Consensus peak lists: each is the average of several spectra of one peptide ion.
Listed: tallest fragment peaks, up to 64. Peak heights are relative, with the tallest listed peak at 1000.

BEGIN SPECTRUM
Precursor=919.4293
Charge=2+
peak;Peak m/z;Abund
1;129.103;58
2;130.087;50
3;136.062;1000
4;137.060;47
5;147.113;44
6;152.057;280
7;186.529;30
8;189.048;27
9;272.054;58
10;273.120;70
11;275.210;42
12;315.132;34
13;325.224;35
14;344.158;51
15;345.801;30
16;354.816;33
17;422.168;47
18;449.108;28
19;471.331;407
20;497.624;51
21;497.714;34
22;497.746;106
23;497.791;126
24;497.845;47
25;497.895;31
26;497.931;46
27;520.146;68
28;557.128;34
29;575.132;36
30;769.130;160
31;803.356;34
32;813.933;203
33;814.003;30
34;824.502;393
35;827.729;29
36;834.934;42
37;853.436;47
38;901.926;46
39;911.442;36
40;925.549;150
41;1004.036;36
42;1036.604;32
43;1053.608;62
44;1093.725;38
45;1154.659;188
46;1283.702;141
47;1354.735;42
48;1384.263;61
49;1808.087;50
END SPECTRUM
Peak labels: 129.103 -> y1-H2O, 130.087 -> y1-NH3, 147.113 -> y1, 275.210 -> y2, 315.132 -> internal NAE, 325.224 -> internal PVK, 471.331 -> y4, 824.502 -> y7, 925.549 -> y8, 1053.608 -> y9, 1154.659 -> y10, 1283.702 -> y11, 1354.735 -> y12
Likeliest peptide: MS(ph)ANAETQTPQQPVKK
Conf.: 99%
Could also be: none in contention
Mods: phosphorylation on S2 | Formula: C73H125N22O29PS | Calculated monoisotopic mass: 1836.8441 Da | Bond coverage: 9 of 15 | Protein match: Multidrug export protein EmrA (emrA, P27303)

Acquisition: This sample is of Escherichia coli origin. Fragmentation type: HCD.